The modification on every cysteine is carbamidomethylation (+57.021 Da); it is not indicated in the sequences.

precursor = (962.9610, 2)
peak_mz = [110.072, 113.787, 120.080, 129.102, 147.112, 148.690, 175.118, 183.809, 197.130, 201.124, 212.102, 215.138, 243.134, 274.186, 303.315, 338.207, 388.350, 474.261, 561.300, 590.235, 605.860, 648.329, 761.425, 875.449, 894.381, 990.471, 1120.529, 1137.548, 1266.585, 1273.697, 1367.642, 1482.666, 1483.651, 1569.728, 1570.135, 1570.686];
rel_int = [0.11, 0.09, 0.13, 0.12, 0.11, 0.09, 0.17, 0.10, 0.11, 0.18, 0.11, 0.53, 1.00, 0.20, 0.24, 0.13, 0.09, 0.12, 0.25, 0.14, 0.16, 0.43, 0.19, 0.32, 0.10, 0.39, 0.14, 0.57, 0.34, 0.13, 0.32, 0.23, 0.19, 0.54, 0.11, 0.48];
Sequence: ELISDTEFDNLSSAEVR
How sure: confident
Elemental formula: C81H129N21O33; Calculated monoisotopic mass: 1923.9062 Da; Explained intensity: 71%; Bonds covered: 14 of 16; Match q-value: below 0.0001; Measured neutral mass: 1923.907 Da
Matched peaks:
120.080	F immonium
175.118	y1
201.124	int(IS)
215.138	a2
243.134	b2
274.186	y2
338.207	b3-H2O
474.261	y4
561.300	y5
648.329	y6
761.425	y7
875.449	y8
990.471	y9
1120.529	y10-NH3
1137.548	y10
1266.585	y11
1367.642	y12
1482.666	y13
1569.728	y14

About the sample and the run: Digestion was done with trypsin. These are HCD spectra.